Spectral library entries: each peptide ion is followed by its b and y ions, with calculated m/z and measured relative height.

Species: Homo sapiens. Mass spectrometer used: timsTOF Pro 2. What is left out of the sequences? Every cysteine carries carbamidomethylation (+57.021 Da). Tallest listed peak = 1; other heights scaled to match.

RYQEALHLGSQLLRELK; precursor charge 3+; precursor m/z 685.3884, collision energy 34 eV
```
578.856 : 1.00 [y10++]
898.453 : 0.54 [b7]
658.425 : 0.54 [y5]
577.273 : 0.53 [b4]
761.394 : 0.50 [b6]
647.385 : 0.49 [y11++]
897.984 : 0.44 [b15++]
642.328 : 0.42 [b11++]
986.599 : 0.41 [y8]
260.197 : 0.39 [y2]
1156.705 : 0.33 [y10]
1043.621 : 0.31 [y9]
449.730 : 0.26 [b7++]
1011.537 : 0.25 [b8]
```

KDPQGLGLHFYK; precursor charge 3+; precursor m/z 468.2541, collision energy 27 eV
```
473.759 : 1.00 [b9++]
628.825 : 0.99 [b11++]
467.761 : 0.82 [y8++]
469.241 : 0.80 [b4]
580.317 : 0.75 [y10++]
457.245 : 0.72 [y3]
310.176 : 0.71 [y2]
764.409 : 0.69 [y6]
877.493 : 0.57 [y7]
696.367 : 0.57 [b7]
439.250 : 0.54 [y7++]
594.303 : 0.52 [y4]
244.129 : 0.51 [b2]
526.262 : 0.50 [b5]
707.388 : 0.43 [y5]
1062.573 : 0.43 [y9]
809.452 : 0.40 [b8]
934.515 : 0.37 [y8]
```

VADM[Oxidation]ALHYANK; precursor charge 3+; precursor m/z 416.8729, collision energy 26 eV
```
575.271 : 1.00 [y10++]
495.256 : 0.82 [y4]
816.436 : 0.81 [y7]
632.315 : 0.64 [y5]
482.239 : 0.55 [y8++]
408.722 : 0.54 [y7++]
745.399 : 0.54 [y6]
261.156 : 0.51 [y2]
539.753 : 0.45 [y9++]
332.193 : 0.42 [y3]
504.212 : 0.36 [b5]
963.472 : 0.34 [y8]
494.731 : 0.32 [b9++]
377.681 : 0.28 [b7++]
917.419 : 0.25 [b8]
373.203 : 0.18 [y6++]
754.355 : 0.15 [b7]
```

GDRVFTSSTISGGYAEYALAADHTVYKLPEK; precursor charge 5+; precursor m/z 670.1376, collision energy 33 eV
```
686.367 : 1.00 [y12++]
763.373 : 0.74 [b7]
373.208 : 0.72 [y3]
1142.068 : 0.70 [y21++]
778.428 : 0.70 [y14++]
859.959 : 0.63 [y15++]
850.405 : 0.62 [b8]
650.848 : 0.56 [y11++]
924.481 : 0.56 [y16++]
742.909 : 0.51 [y13++]
951.453 : 0.46 [b9]
633.310 : 0.45 [b13++]
959.999 : 0.45 [y17++]
676.341 : 0.39 [b6]
977.567 : 0.39 [y8]
575.294 : 0.38 [b5]
1064.537 : 0.36 [b10]
576.288 : 0.33 [b11++]
876.519 : 0.27 [y7]
1098.552 : 0.24 [y20++]
1114.625 : 0.24 [y9]
```

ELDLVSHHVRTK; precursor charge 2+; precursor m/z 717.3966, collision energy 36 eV
```
358.161 : 1.00 [b3]
640.389 : 0.88 [y5]
471.245 : 0.83 [b4]
404.262 : 0.73 [y3]
503.330 : 0.73 [y4]
570.313 : 0.63 [b5]
794.404 : 0.61 [b7]
1186.633 : 0.60 [b10]
864.480 : 0.55 [y7]
1076.632 : 0.55 [y9]
963.548 : 0.54 [y8]
1030.532 : 0.27 [b9]
777.448 : 0.09 [y6]
1191.659 : 0.08 [y10]
```

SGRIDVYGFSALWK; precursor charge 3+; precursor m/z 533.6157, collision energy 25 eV
```
808.435 : 1.00 [y7]
529.273 : 0.84 [b5]
333.192 : 0.77 [y2]
628.341 : 0.76 [b6]
376.211 : 0.73 [y6++]
498.251 : 0.73 [b9++]
486.253 : 0.70 [y8++]
751.414 : 0.66 [y6]
541.767 : 0.64 [b10++]
424.717 : 0.61 [b8++]
396.206 : 0.53 [b7++]
791.405 : 0.53 [b7]
971.499 : 0.48 [y8]
446.276 : 0.37 [y3]
995.495 : 0.37 [b9]
604.345 : 0.33 [y5]
848.426 : 0.31 [b8]
517.313 : 0.30 [y4]
1070.567 : 0.14 [y9]
```

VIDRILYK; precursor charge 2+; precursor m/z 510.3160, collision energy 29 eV
```
873.519 : 1.00 [b7]
807.472 : 0.76 [y6]
710.456 : 0.60 [b6]
310.176 : 0.56 [y2]
597.372 : 0.53 [b5]
920.556 : 0.48 [y7]
328.187 : 0.42 [b3]
692.445 : 0.39 [y5]
484.288 : 0.35 [b4]
423.260 : 0.19 [y3]
536.344 : 0.15 [y4]
```